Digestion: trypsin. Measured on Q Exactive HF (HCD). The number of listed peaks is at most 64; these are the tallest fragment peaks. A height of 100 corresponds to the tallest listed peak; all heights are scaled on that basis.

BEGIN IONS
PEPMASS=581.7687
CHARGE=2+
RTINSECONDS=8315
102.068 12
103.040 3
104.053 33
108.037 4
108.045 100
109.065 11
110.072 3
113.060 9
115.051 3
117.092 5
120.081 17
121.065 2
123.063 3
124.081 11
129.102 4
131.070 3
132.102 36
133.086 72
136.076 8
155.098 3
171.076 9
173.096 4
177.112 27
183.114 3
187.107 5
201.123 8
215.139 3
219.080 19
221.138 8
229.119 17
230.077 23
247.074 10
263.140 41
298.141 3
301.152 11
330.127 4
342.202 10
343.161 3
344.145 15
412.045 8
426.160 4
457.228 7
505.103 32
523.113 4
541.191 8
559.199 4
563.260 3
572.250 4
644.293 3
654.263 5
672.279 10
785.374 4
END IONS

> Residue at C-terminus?
Leucine or isoleucine [L/I].

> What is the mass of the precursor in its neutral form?
1161.523 Da [(m/z − 1.00728) × 2].

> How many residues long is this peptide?
11 residues.

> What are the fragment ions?
263.140 -> y2 | 132.102 -> y1 | 104.053 -> imm(M) | 230.077 -> b3 | 344.145 -> int. DDL | 342.202 -> int. DLL | 672.279 -> b7 | 541.191 -> b6-H2O | 457.228 -> int. DDLL | 654.263 -> b7-H2O | 559.199 -> b6 | 330.127 -> int. DVD | 785.374 -> b8 | 426.160 -> b5-H2O | 115.051 -> b2

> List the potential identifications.
1. GGDVDDLLDMI (firm, 99%)

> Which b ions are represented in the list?
b2, b3, b6, b7 and b8.

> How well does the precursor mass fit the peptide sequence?
Using the theoretical m/z of 581.7685, one obtains an error of +0.4 ppm.

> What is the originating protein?
X-ray repair cross-complementing protein 5 (XRCC5, P13010), residues 722 to 732.